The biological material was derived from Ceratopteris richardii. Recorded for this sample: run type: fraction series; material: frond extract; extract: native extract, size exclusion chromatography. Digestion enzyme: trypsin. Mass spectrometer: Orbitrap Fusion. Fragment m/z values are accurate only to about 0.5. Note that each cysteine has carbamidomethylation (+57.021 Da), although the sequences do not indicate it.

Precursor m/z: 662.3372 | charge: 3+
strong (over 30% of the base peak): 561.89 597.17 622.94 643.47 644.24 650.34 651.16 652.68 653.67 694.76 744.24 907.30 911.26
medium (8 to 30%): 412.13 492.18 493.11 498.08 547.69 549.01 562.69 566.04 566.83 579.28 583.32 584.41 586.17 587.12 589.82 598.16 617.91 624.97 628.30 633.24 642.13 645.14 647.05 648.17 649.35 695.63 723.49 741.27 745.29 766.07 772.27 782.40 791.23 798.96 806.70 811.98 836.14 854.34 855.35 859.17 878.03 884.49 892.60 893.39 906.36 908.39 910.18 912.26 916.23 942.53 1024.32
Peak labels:
y4	586.17
y6 +GE	772.27
y7 +S	859.17
y8 +G	916.23
y10++ +SQ	566.04
y11++ +L	622.94
y12++ +G	651.16
y13++ +S	694.76
y14++ +V	744.24
b5	498.08
b6 +V	597.17
b8 +SG	741.27
b9 +L	854.34
Putative IDs: {"ISSPIVSGLSQGSGEYFTR": "99%"}
Modifications: none
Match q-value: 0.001
From protein: Peptidase A1 domain-containing protein (KP509_04G002700, A0A8T2UU33)
Residues: 149-167
Organism: Ceratopteris richardii
Peptide ends: one end was not made by the enzyme